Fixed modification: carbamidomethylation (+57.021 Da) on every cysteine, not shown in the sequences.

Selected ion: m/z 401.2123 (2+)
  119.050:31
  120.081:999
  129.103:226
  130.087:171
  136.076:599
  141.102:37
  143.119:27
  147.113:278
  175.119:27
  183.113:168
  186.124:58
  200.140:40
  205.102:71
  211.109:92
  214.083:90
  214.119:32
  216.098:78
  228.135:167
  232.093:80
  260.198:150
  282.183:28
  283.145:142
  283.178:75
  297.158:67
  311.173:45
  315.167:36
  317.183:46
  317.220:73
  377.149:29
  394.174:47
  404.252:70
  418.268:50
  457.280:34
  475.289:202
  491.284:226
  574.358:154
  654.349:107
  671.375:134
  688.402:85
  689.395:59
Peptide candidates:
1) FYSSGLK (0.99)
Calculated mass: 800.4069 Da; Precursor error: +4.0 ppm; Explained intensity: 63%; Cleavages seen: 6 of 6; From protein: ribose-phosphate diphosphokinase (HMPREF9195_00890, A0AA87NSQ1); Protein positions: 255-261; Observed mass: 800.410 Da
Annotated peaks:
  119.050:31 <?>
  120.081:999 <Imm-F>
  129.103:226 <y1-18>
  130.087:171 <y1-17>
  136.076:599 <Imm-Y>
  141.102:37 <?>
  143.119:27 <?>
  147.113:278 <y1>
  175.119:27 <?>
  183.113:168 <?>
  186.124:58 <?>
  200.140:40 <?>
  205.102:71 <?>
  211.109:92 <?>
  214.083:90 <internal-SSG-18>
  214.119:32 <?>
  216.098:78 <?>
  228.135:167 <?>
  232.093:80 <internal-SSG>
  260.198:150 <y2>
  282.183:28 <?>
  283.145:142 <a2>
  283.178:75 <?>
  297.158:67 <?>
  311.173:45 <?>
  315.167:36 <?>
  317.183:46 <?>
  317.220:73 <y3>
  377.149:29 <?>
  394.174:47 <?>
  404.252:70 <y4>
  418.268:50 <?>
  457.280:34 <?>
  475.289:202 <?>
  491.284:226 <y5>
  574.358:154 <?>
  654.349:107 <y6>
  671.375:134 <?>
  688.402:85 <?>
  689.395:59 <?>

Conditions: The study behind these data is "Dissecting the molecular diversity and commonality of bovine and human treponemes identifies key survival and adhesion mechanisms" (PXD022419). The sample: organism: Treponema sp. T19; material: cell pellet. The peptides come from proteins digested with trypsin. The mass spectrometer was Q Exactive.